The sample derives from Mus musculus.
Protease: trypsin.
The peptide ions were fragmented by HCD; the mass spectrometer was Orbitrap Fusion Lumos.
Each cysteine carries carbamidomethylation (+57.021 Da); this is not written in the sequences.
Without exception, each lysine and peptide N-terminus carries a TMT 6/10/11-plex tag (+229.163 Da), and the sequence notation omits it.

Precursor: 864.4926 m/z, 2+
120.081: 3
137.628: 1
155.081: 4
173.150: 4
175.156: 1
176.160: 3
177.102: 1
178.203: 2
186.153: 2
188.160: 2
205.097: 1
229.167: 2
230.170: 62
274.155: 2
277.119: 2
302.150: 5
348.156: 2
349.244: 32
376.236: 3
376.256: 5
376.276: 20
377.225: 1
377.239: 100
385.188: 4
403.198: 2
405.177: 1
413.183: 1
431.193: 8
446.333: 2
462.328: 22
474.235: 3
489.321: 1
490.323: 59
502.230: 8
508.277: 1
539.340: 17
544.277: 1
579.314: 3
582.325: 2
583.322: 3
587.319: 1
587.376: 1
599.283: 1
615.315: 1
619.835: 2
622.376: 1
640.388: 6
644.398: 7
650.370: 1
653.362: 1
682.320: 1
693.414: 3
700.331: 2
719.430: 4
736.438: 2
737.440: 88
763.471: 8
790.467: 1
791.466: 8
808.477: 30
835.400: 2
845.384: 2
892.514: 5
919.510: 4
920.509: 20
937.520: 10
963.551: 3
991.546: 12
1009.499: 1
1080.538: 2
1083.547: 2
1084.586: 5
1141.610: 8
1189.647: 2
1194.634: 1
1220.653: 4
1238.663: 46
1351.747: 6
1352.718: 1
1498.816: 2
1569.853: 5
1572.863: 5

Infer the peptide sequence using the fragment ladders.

The precursor has m/z 864.4926 and charge 2+, which gives a neutral mass of 1726.971 Da.

The y ladder begins at 19.018 (water plus a proton) and is read from the C-terminus:
y1 376.276: +357.258 = K(+229.16)
y2 539.340: +163.064 = Y
y3 640.388: +101.048 = T
y4 737.440: +97.052 = P
y5 808.477: +71.037 = A
y6 937.520: +129.043 = E
y7 1084.586: +147.066 = F
y8 1141.610: +57.024 = G
y9 1238.663: +97.053 = P
y10 1351.747: +113.084 = L/I
Spacing between the final y ion and MH+: 376.23 = F with the terminal +229.16

Reading from the N-terminal end, the b series starts at a proton (1.007):
b1 377.239: +376.232 = F with the terminal +229.16
b2 490.323: +113.084 = L/I
b3 587.376: +97.053 = P
b4 644.398: +57.022 = G
b5 791.466: +147.068 = F
b6 920.509: +129.043 = E
b7 991.546: +71.037 = A
b9 1189.647: +198.101 = a gap (could be P + T, in either order)
b10 1352.718: +163.071 = Y
From the last b ion up to MH+ less water: 357.25 = K(+229.16)

FLPGFEAPTYK, calculated mass 1726.970 Da, is the peptide that was matched. Telling L from I takes more than these masses.

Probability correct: 99%
What each peak is: 377.239: b1+ | 737.440: y4+ | 230.170: tag ion | 490.323: b2+ | 1238.663: y9+ | 349.244: a1+ | 808.477: y5+ | 462.328: a2+ | 376.276: y1+ | 920.509: b6+ | 539.340: y2+ | 991.546: b7+ | 937.520: y6+ | 763.471: a5+ | 502.230: PGFEA internal | 1141.610: y8+ | 791.466: b5+ | 431.193: PGFE internal | 644.398: b4+ | 640.388: y3+ | 1351.747: y10+ | 302.150: PGF internal | 892.514: a6+ | 1084.586: y7+ | 719.430: y4-H2O+ | 155.081: PG internal | 1220.653: y9-H2O+ | 919.510: y6-H2O+ | 120.081: immonium F | 963.551: a7+ | 1189.647: b9+ | 348.156: FEA internal | 277.119: FE internal | 619.835: y9++ | 587.376: b3+ | 790.467: y5-H2O+ | 599.283: PGFEAP internal | 205.097: GF internal | 622.376: y3-H2O+ | 177.102: GF-CO internal | 1352.718: b10+ | 405.177: GFEA internal